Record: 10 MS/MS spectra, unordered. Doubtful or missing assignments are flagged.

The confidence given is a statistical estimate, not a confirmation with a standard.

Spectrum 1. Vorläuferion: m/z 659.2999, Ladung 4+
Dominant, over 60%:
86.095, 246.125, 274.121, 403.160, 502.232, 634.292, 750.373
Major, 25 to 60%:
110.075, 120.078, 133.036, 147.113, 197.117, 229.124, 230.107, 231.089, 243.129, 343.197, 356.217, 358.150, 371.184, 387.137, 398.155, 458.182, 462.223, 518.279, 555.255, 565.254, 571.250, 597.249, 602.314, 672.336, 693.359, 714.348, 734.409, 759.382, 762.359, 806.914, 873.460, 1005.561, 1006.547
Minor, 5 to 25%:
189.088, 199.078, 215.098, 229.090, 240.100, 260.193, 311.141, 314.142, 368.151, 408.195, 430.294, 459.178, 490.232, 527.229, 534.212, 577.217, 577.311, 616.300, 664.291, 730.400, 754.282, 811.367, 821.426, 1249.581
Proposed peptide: C[+57.0215]IEVMGDGC[+57.0215]LNNEHFEELGGILK
How sure: good, 90%
Other possibilities: none
Elemental formula: C111H176N30O38S3; Calculated mass: 2633.1924 Da; Explained intensity: 35%; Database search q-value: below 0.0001; Species: Homo sapiens; Measured neutral mass: 2633.170 Da
Explained peaks: 86.10 imm L/I, 120.08 imm F, 147.11 y1, 246.13 a2, 260.19 y2, 274.12 b2, 356.22 y7-H2O^2+, 403.16 b3, 430.29 y4, 502.23 b4, 693.36 y12^2+, 750.37 y13^2+, 806.91 y14^2+, 1005.56 y9

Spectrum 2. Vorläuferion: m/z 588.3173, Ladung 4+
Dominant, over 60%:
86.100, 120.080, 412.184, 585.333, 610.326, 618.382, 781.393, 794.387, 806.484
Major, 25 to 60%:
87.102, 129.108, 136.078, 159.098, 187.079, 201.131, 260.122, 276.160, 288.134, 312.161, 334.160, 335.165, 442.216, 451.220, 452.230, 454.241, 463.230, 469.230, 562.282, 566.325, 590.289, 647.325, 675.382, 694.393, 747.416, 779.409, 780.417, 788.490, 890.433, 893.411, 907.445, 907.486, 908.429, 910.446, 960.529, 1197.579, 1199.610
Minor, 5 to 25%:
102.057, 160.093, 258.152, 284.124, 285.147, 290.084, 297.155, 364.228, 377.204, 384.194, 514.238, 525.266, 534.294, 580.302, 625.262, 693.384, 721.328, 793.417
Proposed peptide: EVTLHLLPGEQLLC[+57.0215]EASTVLK
How sure: good, 90%
Other possibilities: none
Elemental formula: C104H176N26O33S; Calculated mass: 2349.2614 Da; Explained intensity: 6%; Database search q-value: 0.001; Species: Homo sapiens; Measured neutral mass: 2349.240 Da
Explained peaks: 580.30 b5, 693.38 b6, 747.42 y7, 793.42 b14-H2O^2+, 907.45 y8

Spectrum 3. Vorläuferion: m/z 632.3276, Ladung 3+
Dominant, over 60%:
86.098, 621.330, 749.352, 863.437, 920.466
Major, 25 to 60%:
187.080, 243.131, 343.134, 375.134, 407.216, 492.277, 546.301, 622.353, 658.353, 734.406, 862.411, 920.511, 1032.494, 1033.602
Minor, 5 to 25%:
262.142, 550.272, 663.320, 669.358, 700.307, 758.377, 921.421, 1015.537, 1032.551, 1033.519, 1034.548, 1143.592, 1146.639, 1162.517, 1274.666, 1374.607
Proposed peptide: HLQIEIEGLIDQMIDK
How sure: good, 90%
Other possibilities: none
Elemental formula: C83H139N21O27S; Calculated mass: 1893.9870 Da; Explained intensity: 38%; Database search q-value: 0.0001; Species: Homo sapiens; Measured neutral mass: 1893.961 Da
Explained peaks: 86.10 imm L/I, 262.14 y2, 375.13 int(DQM), 621.33 b5, 734.41 b6, 749.35 y6, 920.47 b8, 1032.55 y9, 1143.59 y10-H2O, 1146.64 b10, 1274.67 y11

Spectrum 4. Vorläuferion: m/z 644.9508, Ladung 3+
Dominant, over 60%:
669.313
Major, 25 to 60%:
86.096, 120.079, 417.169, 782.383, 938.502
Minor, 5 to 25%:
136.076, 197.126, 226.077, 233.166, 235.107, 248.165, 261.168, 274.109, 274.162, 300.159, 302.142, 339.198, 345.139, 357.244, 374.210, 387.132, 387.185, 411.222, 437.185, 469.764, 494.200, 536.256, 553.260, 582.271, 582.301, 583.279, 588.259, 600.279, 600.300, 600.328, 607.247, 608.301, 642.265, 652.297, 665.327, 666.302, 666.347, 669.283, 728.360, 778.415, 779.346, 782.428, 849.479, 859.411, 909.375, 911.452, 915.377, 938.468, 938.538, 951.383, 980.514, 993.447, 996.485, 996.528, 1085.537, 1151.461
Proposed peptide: ENPGFDFSGAEISGNYTK
How sure: good, 90%
Other possibilities: none
Elemental formula: C85H121N21O31; Calculated mass: 1931.8537 Da; Explained intensity: 26%; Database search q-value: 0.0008; Species: Homo sapiens; Measured neutral mass: 1931.831 Da
Explained peaks: 86.10 imm L/I, 120.08 imm F, 136.08 imm Y, 248.17 y2, 345.14 int(SGAE), 387.19 int(EISG), 411.22 y3, 652.30 y6-NH3, 669.31 y6, 911.45 y8, 951.38 b9, 1151.46 b11

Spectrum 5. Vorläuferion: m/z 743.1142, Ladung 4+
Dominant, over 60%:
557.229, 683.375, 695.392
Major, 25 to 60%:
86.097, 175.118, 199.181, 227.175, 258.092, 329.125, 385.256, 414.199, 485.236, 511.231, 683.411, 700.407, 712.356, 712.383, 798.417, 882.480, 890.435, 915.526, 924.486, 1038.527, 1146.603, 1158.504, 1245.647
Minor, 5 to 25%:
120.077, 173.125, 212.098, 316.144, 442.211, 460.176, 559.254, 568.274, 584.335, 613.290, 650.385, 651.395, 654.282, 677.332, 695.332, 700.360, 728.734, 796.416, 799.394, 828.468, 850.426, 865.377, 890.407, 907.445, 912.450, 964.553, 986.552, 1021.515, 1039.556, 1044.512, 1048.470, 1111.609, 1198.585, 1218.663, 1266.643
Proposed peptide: LLVPC[+57.0215]ALDPPNPNC[+57.0215]YVC[+57.0215]ASKPEVTVR
How sure: good, 90%
Other possibilities: none
Elemental formula: C129H209N35O39S3; Calculated mass: 2968.4609 Da; Explained intensity: 30%; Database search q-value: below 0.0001; Species: Homo sapiens; Measured neutral mass: 2968.428 Da
Explained peaks: 86.10 imm L/I, 175.12 y1, 199.18 a2, 227.18 b2, 442.21 int(PC[+57.0215]AL), 683.38 y6-NH3, 700.41 y6, 882.48 b8, 890.44 y15^2+, 915.53 y8, 986.55 y9, 1044.51 y18^2+, 1146.60 y10, 1245.65 y11

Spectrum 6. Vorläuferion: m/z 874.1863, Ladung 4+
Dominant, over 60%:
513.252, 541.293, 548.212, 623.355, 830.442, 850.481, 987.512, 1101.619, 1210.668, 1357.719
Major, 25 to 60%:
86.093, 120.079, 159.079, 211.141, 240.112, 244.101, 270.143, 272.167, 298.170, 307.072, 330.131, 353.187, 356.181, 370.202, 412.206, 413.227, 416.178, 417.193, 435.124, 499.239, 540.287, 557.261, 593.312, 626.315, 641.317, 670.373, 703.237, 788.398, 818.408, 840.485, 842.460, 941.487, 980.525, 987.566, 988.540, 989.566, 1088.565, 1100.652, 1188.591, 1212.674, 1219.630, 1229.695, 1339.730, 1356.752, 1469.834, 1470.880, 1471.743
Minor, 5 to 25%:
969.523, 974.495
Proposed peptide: AEGWLPLSGGQGQSEDSDPLLQQIHNITSFIR
How sure: tentative, 60%
Other possibilities: none
Measured neutral mass: 3492.716 Da
Explained peaks: 120.08 imm F, 623.36 y5, 840.49 y14^2+, 850.48 y7, 969.52 y8-H2O, 1210.67 y10-H2O, 1339.73 y11-NH3, 1356.75 y11, 1469.83 y12

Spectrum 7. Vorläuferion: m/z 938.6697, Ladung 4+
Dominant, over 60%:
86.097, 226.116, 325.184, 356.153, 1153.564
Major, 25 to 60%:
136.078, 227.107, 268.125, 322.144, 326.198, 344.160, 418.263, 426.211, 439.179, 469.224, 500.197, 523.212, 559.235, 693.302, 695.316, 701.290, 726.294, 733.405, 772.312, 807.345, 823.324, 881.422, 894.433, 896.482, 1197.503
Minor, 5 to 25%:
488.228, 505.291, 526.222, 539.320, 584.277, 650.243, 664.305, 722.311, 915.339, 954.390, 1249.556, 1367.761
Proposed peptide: WYTSYAC[+57.0215]PEEPLEC[+57.0215]VVTDPSTLEQYDLSSLAK
How sure: tentative, 60%
Other possibilities: none
Measured neutral mass: 3750.650 Da
Explained peaks: 86.10 imm L/I, 136.08 imm Y, 418.26 y4, 469.22 int(EEPL), 505.29 y5, 695.32 int(PEEPLE), 701.29 b5, 733.41 y7, 1153.56 y10

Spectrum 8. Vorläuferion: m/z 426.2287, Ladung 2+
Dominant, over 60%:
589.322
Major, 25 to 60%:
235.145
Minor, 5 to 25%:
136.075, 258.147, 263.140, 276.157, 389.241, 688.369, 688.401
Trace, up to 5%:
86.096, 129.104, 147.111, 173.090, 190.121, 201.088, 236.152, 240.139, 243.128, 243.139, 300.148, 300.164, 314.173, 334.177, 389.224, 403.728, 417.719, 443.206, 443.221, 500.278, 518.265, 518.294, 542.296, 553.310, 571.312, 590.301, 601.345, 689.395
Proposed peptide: YVAEIEK
How sure: firm, 99%
Other possibilities: none
Elemental formula: C39H62N8O13; Calculated mass: 850.4436 Da; Explained intensity: 80%; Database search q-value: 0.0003; Species: Homo sapiens; Measured neutral mass: 850.443 Da
Explained peaks: 86.10 imm L/I, 129.10 y1-H2O, 136.08 imm Y, 201.09 int(AE), 235.15 a2, 258.15 y2-H2O, 263.14 b2, 276.16 y2, 314.17 int(AEI), 334.18 b3, 389.24 y3, 417.72 parent-NH3^2+, 500.28 y4-H2O, 571.31 y5-H2O, 589.32 y5

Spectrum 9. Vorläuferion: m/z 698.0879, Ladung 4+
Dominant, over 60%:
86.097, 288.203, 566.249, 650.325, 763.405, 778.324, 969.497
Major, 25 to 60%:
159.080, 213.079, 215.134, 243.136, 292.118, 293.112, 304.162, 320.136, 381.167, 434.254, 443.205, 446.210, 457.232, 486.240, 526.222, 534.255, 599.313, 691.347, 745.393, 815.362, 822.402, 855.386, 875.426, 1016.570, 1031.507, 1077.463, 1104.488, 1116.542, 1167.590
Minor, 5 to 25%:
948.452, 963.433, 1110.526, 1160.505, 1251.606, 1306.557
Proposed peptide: GHWANPDLASSLQYEMLLLTDSISK
How sure: good, 90%
Other possibilities: none
Elemental formula: C124H193N31O40S; Calculated mass: 2788.3742 Da; Explained intensity: 35%; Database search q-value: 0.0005; Species: Homo sapiens; Measured neutral mass: 2788.322 Da
Explained peaks: 86.10 imm L/I, 381.17 b3, 434.25 y4, 446.21 b8^2+, 534.26 int(LQYE), 566.25 b5, 650.33 y6, 763.41 y7, 778.32 b7, 948.45 b17-H2O^2+

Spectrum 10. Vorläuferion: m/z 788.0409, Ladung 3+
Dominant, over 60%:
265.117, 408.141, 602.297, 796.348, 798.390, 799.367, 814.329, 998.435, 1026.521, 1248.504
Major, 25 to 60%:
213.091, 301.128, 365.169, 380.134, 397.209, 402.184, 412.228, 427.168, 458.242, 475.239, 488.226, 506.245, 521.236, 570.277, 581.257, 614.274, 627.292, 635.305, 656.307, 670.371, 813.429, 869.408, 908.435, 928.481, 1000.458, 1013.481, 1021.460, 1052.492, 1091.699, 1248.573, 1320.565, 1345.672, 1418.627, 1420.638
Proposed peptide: WNSTLQTLVASYEAYEDLMK
How sure: good, 90%
Other possibilities: none
Elemental formula: C106H160N24O35S; Calculated mass: 2361.1199 Da; Explained intensity: 25%; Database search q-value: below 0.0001; Species: Homo sapiens; Measured neutral mass: 2361.101 Da
Explained peaks: 301.13 b2, 408.14 int(YED), 581.26 y9^2+, 602.30 b5, 635.31 y5, 869.41 y7, 998.44 y8, 1026.52 b9-NH3, 1418.63 y12

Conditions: Sampled organism(s): Homo sapiens. Peptides were produced with trypsin as the protease. MS instrument: TripleTOF 5600.